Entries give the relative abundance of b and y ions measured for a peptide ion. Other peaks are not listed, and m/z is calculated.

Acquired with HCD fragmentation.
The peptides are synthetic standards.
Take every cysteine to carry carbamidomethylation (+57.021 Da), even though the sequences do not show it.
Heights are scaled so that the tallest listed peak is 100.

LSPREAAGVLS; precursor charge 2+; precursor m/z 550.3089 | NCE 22
106.0499	4	y1
201.1234	13	b2
219.1339	61	y2
318.2024	1	y3
363.2007	1	b7 2+
375.2238	2	y4
391.7114	2	b8 2+
441.2456	84	b9 2+
446.2609	2	y5
450.2509	23	y9 2+
454.2773	3	b4
493.7669	2	y10 2+
497.7876	68	b10 2+
517.2980	1	y6
583.3198	1	b5
646.3406	1	y7
654.3569	4	b6
725.3940	6	b7
782.4155	8	b8
802.4418	1	y8
881.4839	100	b9
899.4945	11	y9
986.5266	1	y10
994.5680	4	b10

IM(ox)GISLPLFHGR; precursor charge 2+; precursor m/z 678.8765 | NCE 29
175.1190	3	y1
232.1404	12	y2
261.1267	37	b2
318.1482	45	b3
363.7059	3	y6 2+
369.1993	16	y3
420.2480	1	y7 2+
431.2323	13	b4
463.7640	1	y8 2+
516.2678	10	y4
518.2643	9	b5
520.3060	1	y9 2+
548.8167	5	y10 2+
622.3344	20	y11 2+
629.3518	5	y5
631.3484	5	b6
726.4045	100	y6
728.4011	1	b7
839.4886	16	y7
841.4852	1	b8
926.5207	66	y8
988.5536	1	b9
1039.6047	6	y9
1096.6262	54	y10
1125.6125	1	b10
1182.6340	1	b11
1243.6616	1	y11

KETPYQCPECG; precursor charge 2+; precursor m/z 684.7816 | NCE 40
236.0699	100	y2
258.1448	16	b2
359.1925	30	b3
365.1125	6	y3
374.1872	4	b6 2+
454.2025	4	b7 2+
456.2453	5	b4
462.1653	32	y4
619.3086	9	b5
622.1960	8	y5
647.2656	1	b10 2+
747.3672	10	b6
750.2545	1	y6
907.3978	9	b7
1004.4506	1	b8
1010.3706	1	y8
1133.4932	3	b9

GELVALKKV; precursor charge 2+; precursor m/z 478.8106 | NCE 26
118.0863	7	y1
187.0713	52	b2
246.1812	23	y2
279.7023	1	y5 2+
300.1554	79	b3
329.2365	9	y6 2+
374.2762	16	y3
385.7786	72	y7 2+
399.2238	15	b4
420.2711	3	b8 2+
450.2999	8	y8 2+
470.2609	5	b5
487.3603	21	y4
558.3973	100	y5
583.3450	10	b6
657.4658	71	y6
711.4399	2	b7
770.5499	35	y7
839.5349	9	b8

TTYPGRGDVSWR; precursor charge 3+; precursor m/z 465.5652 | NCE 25
175.1190	3	y1
203.1026	13	b2
361.1983	1	y2
366.1660	1	b3
448.2303	7	y3
466.7385	3	y8 2+
515.2649	92	y9 2+
547.2987	3	y4
596.7965	100	y10 2+
647.3204	17	y11 2+
719.3471	1	y6

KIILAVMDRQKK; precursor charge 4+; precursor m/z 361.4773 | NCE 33
147.1128	100	y1
242.1863	20	b2
275.2078	53	y2
280.1874	11	y4 2+
337.7008	14	y5 2+
355.2704	77	b3
403.2211	90	y6 2+
452.7553	62	y7 2+
468.3544	35	b4
488.2738	42	y8 2+
539.3915	19	b5
544.8159	4	y9 2+
559.3674	14	y4
674.3944	22	y5
805.4349	34	y6
904.5033	3	y7

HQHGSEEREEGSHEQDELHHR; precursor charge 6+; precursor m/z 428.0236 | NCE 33
156.5926	13	y2 2+
175.1190	73	y1
202.0955	40	b3 2+
225.1220	43	y3 2+
230.6062	12	b4 2+
266.1248	33	b2
281.6641	20	y4 2+
312.1779	100	y2
346.1854	9	y5 2+
400.8550	9	y9 3+
403.6988	13	y6 2+
426.1815	17	b11 3+
449.2368	54	y3
467.7281	10	y7 2+
532.2494	11	y8 2+
543.8928	11	b14 3+
624.9213	22	b16 3+
638.7687	18	b11 2+
672.9633	9	y16 3+
682.2847	18	b12 2+
806.3904	9	y6
815.3354	8	b14 2+

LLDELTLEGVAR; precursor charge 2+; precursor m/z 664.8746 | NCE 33
175.1190	9	y1
227.1754	36	b2
246.1561	9	y2
342.2024	24	b3
345.2245	4	y3
402.2459	37	y4
471.2449	19	b4
531.2885	31	y5
584.3290	2	b5
644.3726	38	y6
685.3767	2	b6
745.4203	96	y7
858.5043	43	y8
987.5469	27	y9
1102.5739	100	y10
1215.6580	8	y11

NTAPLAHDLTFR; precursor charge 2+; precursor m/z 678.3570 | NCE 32
175.1190	21	y1
216.0979	44	b2
287.1350	8	b3
322.1874	2	y2
394.7061	8	y6 2+
423.2350	3	y3
430.2247	9	y7 2+
486.7667	5	y8 2+
535.2931	59	y9 2+
536.3191	16	y4
570.8116	15	y10 2+
651.3461	17	y5
788.4050	27	y6
859.4421	30	y7
972.5261	14	y8
1069.5789	100	y9
1140.6160	12	y10

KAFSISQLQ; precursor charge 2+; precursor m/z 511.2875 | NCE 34
147.0764	100	y1
200.1394	2	b2
260.1605	37	y2
274.1656	1	b5 2+
317.6816	2	b6 2+
347.2078	8	b3
381.7109	1	b7 2+
388.2191	1	y3
434.2398	7	b4
438.2529	1	b8 2+
475.2511	3	y4
547.3239	18	b5
588.3351	1	y5
634.3559	5	b6
762.4145	23	b7
822.4356	1	y7
875.4985	10	b8

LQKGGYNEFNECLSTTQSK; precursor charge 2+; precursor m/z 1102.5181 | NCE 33
147.1128	12	y1
234.1448	56	y2
242.1499	82	b2
362.2034	40	y3
370.2449	12	b3
427.2664	24	b4
463.2511	74	y4
484.2878	14	b5
564.2988	48	y5
647.3511	14	b6
651.3308	100	y6
761.3940	14	b7
764.4149	33	y7
890.4366	6	b8
924.4455	60	y8
981.9467	74	y17 2+
1045.9761	7	y18 2+
1053.4882	31	y9
1151.5480	11	b10
1167.5310	49	y10
1280.5906	9	b11
1314.5995	38	y11
1440.6212	7	b12
1443.6421	18	y12
1553.7053	8	b13
1557.6849	24	y13
1720.7483	9	y14
1777.7698	8	y15
1834.7913	34	y16